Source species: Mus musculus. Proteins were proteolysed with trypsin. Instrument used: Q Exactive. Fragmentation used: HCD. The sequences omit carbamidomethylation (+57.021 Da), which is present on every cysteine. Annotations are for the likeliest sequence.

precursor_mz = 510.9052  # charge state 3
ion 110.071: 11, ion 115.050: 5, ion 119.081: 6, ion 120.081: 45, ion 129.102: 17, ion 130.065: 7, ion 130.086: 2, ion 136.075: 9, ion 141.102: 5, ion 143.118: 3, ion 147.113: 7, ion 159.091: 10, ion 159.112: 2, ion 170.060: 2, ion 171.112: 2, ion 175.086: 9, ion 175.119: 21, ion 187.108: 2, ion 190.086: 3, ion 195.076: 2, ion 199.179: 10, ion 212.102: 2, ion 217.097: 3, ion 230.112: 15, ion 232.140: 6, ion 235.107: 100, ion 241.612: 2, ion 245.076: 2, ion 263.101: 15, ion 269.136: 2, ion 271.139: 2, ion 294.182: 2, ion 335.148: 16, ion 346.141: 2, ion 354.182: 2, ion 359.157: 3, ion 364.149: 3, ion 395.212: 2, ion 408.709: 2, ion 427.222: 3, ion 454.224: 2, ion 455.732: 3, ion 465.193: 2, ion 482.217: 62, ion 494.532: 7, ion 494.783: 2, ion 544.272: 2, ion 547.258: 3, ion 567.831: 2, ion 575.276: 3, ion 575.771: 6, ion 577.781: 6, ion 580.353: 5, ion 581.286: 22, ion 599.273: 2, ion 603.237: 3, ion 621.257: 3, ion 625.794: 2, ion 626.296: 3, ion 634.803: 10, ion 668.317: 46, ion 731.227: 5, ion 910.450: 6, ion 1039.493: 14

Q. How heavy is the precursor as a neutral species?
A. The value is 1529.694 Da, the product of (m/z − 1.00728) and 3.

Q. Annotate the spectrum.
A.
- y1 +R, 175.119
- y2 +C, 335.148
- y3 +F, 482.217
- y3^2, 241.612
- y4 +V, 581.286
- y5 +S, 668.317
- y6 +K(gg), 910.450
- y6^2, 455.732
- y7 +E, 1039.493
- y9^2 +TQ, 634.803
- b2 +DF, 263.101
- b3 +T, 364.149
- b5 +QE, 621.257
- y3-NH3, 465.193
- y8-H2O^2, 575.276
- y8-NH3^2, 575.771
- y9-H2O^2, 625.794
- y9-NH3^2, 626.296
- b3-H2O, 346.141
- b5-H2O, 603.237
- a2, 235.107
- int. SV-CO, 159.112
- int. SV, 187.108
- int. TQ-H2O, 212.102
- int. TQ, 230.112
- int. TQE, 359.157
- imm(F), 120.081

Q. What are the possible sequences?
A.
1. DFTQEK(gg)SVFCR, probability 0.99

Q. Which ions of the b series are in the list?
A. b2, b3 and b5.